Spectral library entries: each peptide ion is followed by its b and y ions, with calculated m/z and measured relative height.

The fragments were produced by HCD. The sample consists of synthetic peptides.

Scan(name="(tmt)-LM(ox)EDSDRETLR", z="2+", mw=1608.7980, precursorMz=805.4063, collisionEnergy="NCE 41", mz_values=[175.119, 288.203, 337.701, 343.254, 389.251, 395.214, 438.730, 490.290, 496.244, 518.293, 560.765, 619.332, 674.394, 718.350, 821.391, 876.453, 936.418, 991.480, 1120.523], intensity_values=[999, 180, 120, 799, 400, 70, 270, 30, 60, 619, 50, 30, 619, 40, 30, 210, 70, 40, 30], ann=["y1", "y2", "y5++", "b1", "y3", "y6++", "y7++", "b2", "y8++", "y4", "y9++", "b3", "y5", "b10++", "b5", "y7", "b6", "y8", "y9"])

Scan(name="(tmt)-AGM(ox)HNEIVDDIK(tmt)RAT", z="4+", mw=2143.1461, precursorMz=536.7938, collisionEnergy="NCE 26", mz_values=[321.665, 378.687, 409.276, 443.208, 466.790, 499.750, 505.264, 524.303, 547.304, 573.838, 606.798, 630.380, 664.311, 694.901, 751.922], intensity_values=[599, 599, 899, 999, 599, 300, 200, 100, 100, 500, 100, 500, 200, 500, 400], ann=["b4++", "b5++", "y5++", "b6++", "y6++", "b7++", "b3", "y7++", "y12+++", "y8++", "b9++", "y9++", "b10++", "y10++", "y11++"])

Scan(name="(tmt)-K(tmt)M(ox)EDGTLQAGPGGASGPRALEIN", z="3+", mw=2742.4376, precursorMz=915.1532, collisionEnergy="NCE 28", mz_values=[489.770, 568.805, 619.828, 625.347, 648.339, 689.376, 724.895, 753.405, 956.516, 1238.649, 1249.686, 1295.670, 1366.707], intensity_values=[624, 125, 250, 375, 125, 874, 999, 874, 125, 375, 125, 375, 250], ann=["b4++", "b6++", "y13++", "b7++", "y14++", "b8++", "b9++", "b10++", "y9", "y13", "b7", "y14", "y15"])

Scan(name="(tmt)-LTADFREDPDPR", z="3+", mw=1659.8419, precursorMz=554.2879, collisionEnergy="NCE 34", mz_values=[175.119, 272.172, 343.254, 444.302, 467.271, 484.251, 515.339, 531.793, 589.306, 630.366, 637.833, 695.346], intensity_values=[130, 999, 40, 10, 10, 10, 10, 10, 290, 220, 10, 430], ann=["y1", "y2", "b1", "b2", "b6++", "y4", "b3", "b7++", "b8++", "b4", "b9++", "b10++"])

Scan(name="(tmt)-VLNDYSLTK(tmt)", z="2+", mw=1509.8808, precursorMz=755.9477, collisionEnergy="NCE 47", mz_values=[329.239, 376.276, 442.323, 477.323, 556.366, 590.407, 671.393, 677.440, 834.456, 840.503, 921.488, 955.530, 1069.573], intensity_values=[999, 350, 280, 320, 170, 90, 629, 110, 90, 90, 90, 20, 30], ann=["b1", "y1", "b2", "y2", "b3", "y3", "b4", "y4", "b5", "y5", "b6", "y6", "y7"])

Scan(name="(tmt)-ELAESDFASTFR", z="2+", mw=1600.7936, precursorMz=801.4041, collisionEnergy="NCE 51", mz_values=[175.119, 322.187, 359.213, 423.235, 472.297, 510.267, 543.334, 581.304, 672.377, 728.373, 759.409, 874.436, 930.432, 1021.504], intensity_values=[559, 110, 999, 40, 490, 40, 390, 30, 220, 100, 60, 380, 10, 10], ann=["y1", "y2", "b1", "y3", "b2", "y4", "b3", "y5", "b4", "y6", "b5", "b6", "y8", "b7"])